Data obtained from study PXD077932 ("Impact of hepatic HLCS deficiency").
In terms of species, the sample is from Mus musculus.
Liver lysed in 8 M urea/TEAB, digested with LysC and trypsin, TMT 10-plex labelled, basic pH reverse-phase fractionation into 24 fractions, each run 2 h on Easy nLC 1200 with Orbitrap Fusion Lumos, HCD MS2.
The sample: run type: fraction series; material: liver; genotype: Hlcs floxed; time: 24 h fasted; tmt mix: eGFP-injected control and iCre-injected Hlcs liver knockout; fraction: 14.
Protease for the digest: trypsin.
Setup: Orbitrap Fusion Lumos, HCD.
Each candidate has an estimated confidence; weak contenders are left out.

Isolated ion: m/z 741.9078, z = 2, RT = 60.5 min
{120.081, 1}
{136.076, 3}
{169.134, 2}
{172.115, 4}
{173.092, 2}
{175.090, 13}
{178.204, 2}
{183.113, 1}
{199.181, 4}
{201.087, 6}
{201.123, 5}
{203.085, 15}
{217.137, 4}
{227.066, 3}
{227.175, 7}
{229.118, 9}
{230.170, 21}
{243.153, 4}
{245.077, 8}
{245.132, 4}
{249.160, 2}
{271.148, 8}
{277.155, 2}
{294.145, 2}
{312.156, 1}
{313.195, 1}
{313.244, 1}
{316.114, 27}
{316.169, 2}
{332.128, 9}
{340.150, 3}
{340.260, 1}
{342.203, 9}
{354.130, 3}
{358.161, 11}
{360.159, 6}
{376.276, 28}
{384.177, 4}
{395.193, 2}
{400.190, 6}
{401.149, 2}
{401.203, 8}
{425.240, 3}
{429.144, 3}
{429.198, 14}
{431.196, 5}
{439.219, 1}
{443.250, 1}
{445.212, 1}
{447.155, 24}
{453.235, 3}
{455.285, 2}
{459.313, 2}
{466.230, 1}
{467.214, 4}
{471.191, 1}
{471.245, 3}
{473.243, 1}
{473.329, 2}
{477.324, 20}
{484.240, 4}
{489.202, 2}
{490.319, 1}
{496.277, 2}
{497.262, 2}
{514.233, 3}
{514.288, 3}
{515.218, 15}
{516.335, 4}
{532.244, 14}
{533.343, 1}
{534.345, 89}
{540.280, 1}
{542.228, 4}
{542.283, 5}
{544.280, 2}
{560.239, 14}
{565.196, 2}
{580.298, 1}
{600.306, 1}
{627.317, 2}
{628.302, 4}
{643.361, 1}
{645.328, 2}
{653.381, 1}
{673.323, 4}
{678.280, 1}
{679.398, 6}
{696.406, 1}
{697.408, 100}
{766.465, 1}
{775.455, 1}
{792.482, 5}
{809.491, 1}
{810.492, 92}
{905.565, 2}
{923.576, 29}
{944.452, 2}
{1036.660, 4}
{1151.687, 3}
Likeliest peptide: MAEDLILYGTK[TMT6plex], 99%
Modifications: a TMT 6/10/11-plex tag on K11
Theoretical neutral mass: 1481.8003 Da
Explained intensity: 80%
Backbone bonds with an ion: 9 of 10
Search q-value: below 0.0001
Protein: Argininosuccinate lyase (Asl, Q91YI0)
Observed mass: 1481.801 Da
Residues the ladder does not order: M1-A2
Fragment matches:
immonium Y 136.076
internal AE-CO 173.092
a2 175.090
internal LI-CO 199.181
internal AE 201.087
internal DL-CO 201.123
b2 203.085
internal ED-H2O 227.066
internal LI 227.175
internal DL 229.118
intact tag 230.170
internal ED 245.077
internal LY-CO 249.160
internal LY 277.155
internal AED 316.114
b3 332.128
internal EDL-H2O 340.150
internal LIL 340.260
internal DLI 342.203
internal EDL 358.161
y1 376.276
b4-H2O 429.144
internal AEDL 429.198
b4 447.155
internal DLIL 455.285
y2-H2O 459.313
internal EDLI 471.245
y2 477.324
y3-H2O 516.335
a5 532.244
y3 534.345
b5-H2O 542.228
b5 560.239
a6 645.328
b6 673.323
y4-H2O 679.398
y4 697.408
y5-H2O 792.482
y5 810.492
y6-H2O 905.565
y6 923.576
y7 1036.660
y8 1151.687